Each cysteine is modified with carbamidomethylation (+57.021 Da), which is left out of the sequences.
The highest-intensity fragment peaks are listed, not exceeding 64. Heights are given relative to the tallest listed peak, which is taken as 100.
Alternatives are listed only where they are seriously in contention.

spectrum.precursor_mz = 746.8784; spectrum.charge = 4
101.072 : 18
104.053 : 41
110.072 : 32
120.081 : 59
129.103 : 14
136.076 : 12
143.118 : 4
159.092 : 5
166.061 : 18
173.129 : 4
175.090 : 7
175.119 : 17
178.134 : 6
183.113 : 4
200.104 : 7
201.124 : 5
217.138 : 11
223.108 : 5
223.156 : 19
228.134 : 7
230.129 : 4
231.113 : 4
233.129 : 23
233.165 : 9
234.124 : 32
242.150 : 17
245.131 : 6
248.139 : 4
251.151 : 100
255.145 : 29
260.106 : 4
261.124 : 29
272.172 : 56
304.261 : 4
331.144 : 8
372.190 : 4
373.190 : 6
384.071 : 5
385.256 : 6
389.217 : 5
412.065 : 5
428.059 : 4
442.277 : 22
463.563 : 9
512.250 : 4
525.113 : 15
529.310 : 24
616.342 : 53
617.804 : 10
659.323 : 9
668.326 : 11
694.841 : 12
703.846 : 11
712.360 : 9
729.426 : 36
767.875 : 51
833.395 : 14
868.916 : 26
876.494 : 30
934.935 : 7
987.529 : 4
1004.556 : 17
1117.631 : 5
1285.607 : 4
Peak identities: y1 +R at 175.12, y2 +P at 272.17, y3 +L at 385.26, y4 +G at 442.28, y5 +S at 529.31, y6 +S at 616.34, y7 +I at 729.43, y8 +F at 876.49, y9 +Q at 1004.56, y10 +L at 1117.63, b2 +LH at 251.15, b11(2+) at 617.80, b12(2+) +T at 668.33, b13(2+) +A at 703.85, b14(2+) +Q at 767.88, b14(3+) at 512.25, b15(2+) +M at 833.40, b16(2+) +A at 868.92, y2-NH3 at 255.15, y9-NH3 at 987.53, b12-H2O(2+) at 659.32, b13-H2O(2+) at 694.84, a2 at 223.16, int. IS-CO at 173.13, int. IS-H2O at 183.11, int. AQ at 200.10, int. IS at 201.12, int. ML-CO at 217.14, int. LQ at 242.15, int. ML at 245.13, int. MQ at 260.11, int. AMQ at 331.14, int. ATAQ at 372.19, int. MLQ at 373.19, int. LQF at 389.22, Q immonium at 101.07, M immonium at 104.05, H immonium at 110.07, F immonium at 120.08
Peptide call: LHPDRVAMQDATAQMAMLQFISSGLPR
How sure: secure, 99%
Modifications: none; Monoisotopic mass: 2983.4830 Da; Precursor error: +0.5 ppm; Matched intensity: 77%; Cleavages seen: 17 of 26; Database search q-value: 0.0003; Neutral mass: 2983.484 Da

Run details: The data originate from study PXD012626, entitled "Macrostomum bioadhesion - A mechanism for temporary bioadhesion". Organism of origin: Macrostomum lignano. Conditions of this sample: strain: DV1. Peptides were generated by digestion with trypsin. Spectra were recorded on Q Exactive using HCD fragmentation.